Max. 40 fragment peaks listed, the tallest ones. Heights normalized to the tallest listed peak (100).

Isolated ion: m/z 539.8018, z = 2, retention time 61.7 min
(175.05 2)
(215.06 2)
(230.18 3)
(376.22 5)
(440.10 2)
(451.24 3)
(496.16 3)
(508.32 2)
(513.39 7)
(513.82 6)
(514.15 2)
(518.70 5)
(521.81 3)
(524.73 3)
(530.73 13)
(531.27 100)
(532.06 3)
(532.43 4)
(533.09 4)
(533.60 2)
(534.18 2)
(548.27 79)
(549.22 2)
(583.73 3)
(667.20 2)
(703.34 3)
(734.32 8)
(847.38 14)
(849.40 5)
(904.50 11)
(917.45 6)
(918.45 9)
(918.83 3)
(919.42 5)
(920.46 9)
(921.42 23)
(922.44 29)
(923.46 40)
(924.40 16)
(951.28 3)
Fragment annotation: 175.05: y1 +R; 531.27: y4 +WLG; 703.34: y6 +GD; 376.22: b1 +(+304.21)-A; 548.27: b3 +GD; 734.32: b4 +W; 847.38: b5 +L; 904.50: b6 +G; 215.06: y2-NH3; 530.73: p-H2O 2+; 549.22: b3 iso1
ID: (+304.21)-AGDWLGR
ID confidence: near certain
Alternatives: n/a
Theoretical neutral mass: 1077.5892 Da
Precursor error: -0.1 ppm
Bonds covered: 5 of 6
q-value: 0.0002
Observed mass: 1077.589 Da

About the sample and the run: Sample: Streptomyces formicae. Sample details: material: whole-cell biomass; medium: SFM agar; time: 5 days growth. Proteins were proteolysed with trypsin. Fragment spectra were generated by CID and measured on Orbitrap Eclipse. Expect fragment mass errors of up to 0.5 m/z.